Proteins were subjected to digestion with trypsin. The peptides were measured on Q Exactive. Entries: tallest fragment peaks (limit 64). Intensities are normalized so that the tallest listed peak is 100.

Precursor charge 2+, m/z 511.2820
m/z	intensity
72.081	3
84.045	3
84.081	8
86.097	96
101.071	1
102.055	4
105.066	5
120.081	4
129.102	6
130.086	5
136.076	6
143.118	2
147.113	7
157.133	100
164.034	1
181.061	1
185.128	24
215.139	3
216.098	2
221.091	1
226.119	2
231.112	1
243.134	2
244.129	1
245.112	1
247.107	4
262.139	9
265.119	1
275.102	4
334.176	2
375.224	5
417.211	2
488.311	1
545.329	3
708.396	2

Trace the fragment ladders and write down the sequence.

From precursor m/z 511.2820 and charge 2+, the neutral mass comes to 1020.549 Da.

The y ions, taken from the C-terminus, build up from water plus a proton (19.018):
y1 147.113: +128.095 = K
y2 262.139: +115.026 = D
y3 375.224: +113.085 = L/I
y4 488.311: +113.087 = L/I
y5 545.329: +57.018 = G
y6 708.396: +163.067 = Y
Remainder from the last y ion to MH+: 313.16 = a gap of unknown composition

These steps get as far as [313.16]YGLLDK, leaving the gaps open. I and L are not distinguished.

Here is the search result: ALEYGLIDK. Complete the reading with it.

The gap of 313.16 is ALE, calculated 313.164.
Its calculated mass is 1020.549 Da, and the precursor gives 1020.549.

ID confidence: very strong
Ion assignments:
84.045	immonium E-H2O
84.081	immonium K-NH3
86.097	immonium L/I
102.055	immonium E
129.102	y1-H2O
130.086	y1-NH3
136.076	immonium Y
147.113	y1
157.133	a2
185.128	b2
215.139	LE-CO internal
221.091	YG internal
243.134	LE internal
244.129	y2-H2O
245.112	y2-NH3
262.139	y2
334.176	YGL internal
375.224	y3
488.311	y4
545.329	y5
708.396	y6